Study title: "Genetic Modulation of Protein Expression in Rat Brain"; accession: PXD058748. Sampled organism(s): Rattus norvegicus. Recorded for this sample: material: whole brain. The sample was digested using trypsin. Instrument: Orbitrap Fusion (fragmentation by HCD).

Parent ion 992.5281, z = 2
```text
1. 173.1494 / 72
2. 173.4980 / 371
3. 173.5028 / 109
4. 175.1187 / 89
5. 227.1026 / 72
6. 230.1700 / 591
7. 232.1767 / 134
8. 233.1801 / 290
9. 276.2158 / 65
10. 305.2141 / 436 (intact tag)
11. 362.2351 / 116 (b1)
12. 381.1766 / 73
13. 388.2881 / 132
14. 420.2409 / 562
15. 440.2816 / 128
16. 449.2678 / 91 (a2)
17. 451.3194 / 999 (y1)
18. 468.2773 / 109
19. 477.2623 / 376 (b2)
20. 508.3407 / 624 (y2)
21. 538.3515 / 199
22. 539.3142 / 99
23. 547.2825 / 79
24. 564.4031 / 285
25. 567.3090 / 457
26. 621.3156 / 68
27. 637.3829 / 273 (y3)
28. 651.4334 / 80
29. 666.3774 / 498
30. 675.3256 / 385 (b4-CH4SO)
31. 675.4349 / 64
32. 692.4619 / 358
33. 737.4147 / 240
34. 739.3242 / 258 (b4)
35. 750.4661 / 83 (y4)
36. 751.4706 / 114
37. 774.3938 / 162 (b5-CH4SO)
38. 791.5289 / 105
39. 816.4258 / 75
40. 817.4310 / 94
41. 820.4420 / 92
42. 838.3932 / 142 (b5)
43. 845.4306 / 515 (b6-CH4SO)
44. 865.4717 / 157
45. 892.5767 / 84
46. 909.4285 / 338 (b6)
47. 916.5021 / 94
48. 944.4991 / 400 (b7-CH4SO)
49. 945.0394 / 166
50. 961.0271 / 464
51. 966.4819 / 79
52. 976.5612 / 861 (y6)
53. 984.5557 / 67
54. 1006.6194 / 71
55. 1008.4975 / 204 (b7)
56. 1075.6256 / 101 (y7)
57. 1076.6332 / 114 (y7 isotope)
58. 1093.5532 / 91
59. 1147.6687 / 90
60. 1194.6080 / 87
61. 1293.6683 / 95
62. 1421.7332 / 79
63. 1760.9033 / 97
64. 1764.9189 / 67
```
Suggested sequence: [TMTpro]-GDM[Oxidation]DVAVPEIEGK[TMTpro]
Probability: 99%
Alternative assignments: none
Modified residues: a TMTpro tag on the N-terminus, oxidation on M3 and a TMTpro tag on K13
Chemical formula: C73[13C]14H144N16[15N]4O29S
Monoisotopic mass: 1983.0480 Da
Mass error: -3.2 ppm
Explained intensity: 46%
Backbone bonds with an ion: 10 of 12
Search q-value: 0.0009
Protein: AHNAK nucleoprotein (Ahnak, A0ABK0LFP9)
Location: 1234-1246
Protein's organism: Rattus norvegicus
Measured neutral mass: 1983.042 Da
Likely co-fragmented peptide: [TMTpro]-DFVAQNNTVQIK[TMTpro], 2+, precursor 993.07. Ions: y2 564.4031, b2 567.3090, b3 666.3774, y3 692.4619, b4 737.4147, y4 791.5289, b5 865.4717, y5 892.5767, y6 1006.6194, b7 1093.5532, b8 1194.6080, b9 1293.6683, b10 1421.7332